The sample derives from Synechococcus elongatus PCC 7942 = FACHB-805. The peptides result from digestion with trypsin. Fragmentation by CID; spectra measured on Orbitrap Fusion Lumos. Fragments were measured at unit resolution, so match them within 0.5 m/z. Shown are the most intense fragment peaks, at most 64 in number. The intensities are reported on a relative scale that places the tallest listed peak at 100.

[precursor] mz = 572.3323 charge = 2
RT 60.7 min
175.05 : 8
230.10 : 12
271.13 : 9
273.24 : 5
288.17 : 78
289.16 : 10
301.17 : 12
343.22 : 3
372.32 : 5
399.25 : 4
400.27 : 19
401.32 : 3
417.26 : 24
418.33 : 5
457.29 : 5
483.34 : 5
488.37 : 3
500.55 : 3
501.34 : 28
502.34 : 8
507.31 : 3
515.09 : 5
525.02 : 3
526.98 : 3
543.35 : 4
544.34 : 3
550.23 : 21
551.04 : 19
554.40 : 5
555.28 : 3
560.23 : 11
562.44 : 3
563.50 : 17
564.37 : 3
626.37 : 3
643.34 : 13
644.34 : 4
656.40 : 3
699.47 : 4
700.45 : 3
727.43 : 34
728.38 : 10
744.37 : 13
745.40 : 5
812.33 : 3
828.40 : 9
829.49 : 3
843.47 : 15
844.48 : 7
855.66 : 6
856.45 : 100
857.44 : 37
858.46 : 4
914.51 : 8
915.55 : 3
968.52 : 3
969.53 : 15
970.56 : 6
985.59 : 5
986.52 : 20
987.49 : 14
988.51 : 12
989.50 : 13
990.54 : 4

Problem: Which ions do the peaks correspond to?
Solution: 856.45 b6; 288.17 y2; 857.44 b6 isotope; 727.43 b5; 501.34 b3; 417.26 y3; 400.27 b2; 563.50 precursor-H2O 2+; 843.47 y7; 969.53 b7; 744.37 y6; 643.34 y5; 301.17 b1; 728.38 b5 isotope; 271.13 y2-NH3; 175.05 y1; 502.34 b3 isotope; 844.48 y7 isotope; 970.56 b7 isotope; 418.33 y3 isotope; 745.40 y6 isotope; 273.24 a1; 372.32 a2; 483.34 b3-H2O; 399.25 y3-H2O; 699.47 a5; 644.34 y5 isotope; 401.32 b2 isotope; 626.37 y5-NH3

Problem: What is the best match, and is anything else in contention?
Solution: (tmt)-AVTPEELR
How sure: 0.99

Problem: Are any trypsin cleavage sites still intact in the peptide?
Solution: No, none.